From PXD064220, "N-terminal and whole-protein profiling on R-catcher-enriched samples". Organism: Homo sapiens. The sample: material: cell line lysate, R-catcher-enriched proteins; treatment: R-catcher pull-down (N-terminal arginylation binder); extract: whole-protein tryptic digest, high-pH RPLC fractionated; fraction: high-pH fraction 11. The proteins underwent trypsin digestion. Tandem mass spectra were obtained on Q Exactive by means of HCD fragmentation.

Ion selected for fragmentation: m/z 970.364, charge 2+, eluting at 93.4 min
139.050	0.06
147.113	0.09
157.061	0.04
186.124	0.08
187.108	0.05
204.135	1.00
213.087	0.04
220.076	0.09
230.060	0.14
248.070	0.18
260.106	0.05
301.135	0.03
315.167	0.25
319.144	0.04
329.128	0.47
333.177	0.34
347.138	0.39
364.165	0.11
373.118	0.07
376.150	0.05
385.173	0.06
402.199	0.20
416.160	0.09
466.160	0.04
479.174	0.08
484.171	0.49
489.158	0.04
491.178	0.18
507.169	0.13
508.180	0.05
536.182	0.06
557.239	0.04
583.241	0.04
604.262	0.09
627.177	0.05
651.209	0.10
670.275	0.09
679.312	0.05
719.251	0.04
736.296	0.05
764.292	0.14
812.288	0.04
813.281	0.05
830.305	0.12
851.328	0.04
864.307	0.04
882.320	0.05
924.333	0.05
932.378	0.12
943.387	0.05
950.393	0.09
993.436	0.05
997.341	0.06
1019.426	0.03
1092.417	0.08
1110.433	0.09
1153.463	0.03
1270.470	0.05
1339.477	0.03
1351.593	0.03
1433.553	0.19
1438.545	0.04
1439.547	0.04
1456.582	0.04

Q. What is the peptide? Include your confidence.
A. C[Carbamidomethyl]SVC[Carbamidomethyl]PDYDLC[Carbamidomethyl]SVC[Trioxidation]EGK
Chance of being right: 90%
Could also be: none in contention

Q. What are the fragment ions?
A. y1 (147.113) | y2-H2O (186.124) | y2-NH3 (187.108) | y2 (204.135) | internal-PD (213.087) | a2 (220.076) | b2-H2O (230.060) | b2 (248.070) | internal-VC[Carbamidomethyl] (260.106) | y3-H2O (315.167) | a3 (319.144) | b3-H2O (329.128) | y3 (333.177) | b3 (347.138) | internal-C[Carbamidomethyl]PD (373.118) | internal-PDY (376.150) | y4-H2O (466.160) | a4 (479.174) | y4 (484.171) | b4-H2O (489.158) | internal-PDYD (491.178) | b4 (507.169) | internal-C[Carbamidomethyl]PDY (536.182) | y5 (583.241) | internal-PDYDL (604.262) | y6 (670.275) | b6 (719.251) | internal-PDYDLC[Carbamidomethyl] (764.292) | y7-H2O (812.288) | y7-NH3 (813.281) | y7 (830.305) | b7-H2O (864.307) | b7 (882.320) | y8 (943.387) | b8 (997.341) | b9-H2O (1092.417) | b9 (1110.433) | b10 (1270.470) | b11-H2O (1339.477) | y12 (1433.553) | b12-H2O (1438.545) | b12-H2O 13C (1439.547)

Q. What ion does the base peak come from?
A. The peak at m/z 204.135 is y2: the last 2 residues (GK), charge 1+.

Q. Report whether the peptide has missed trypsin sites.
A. Missed sites: 0.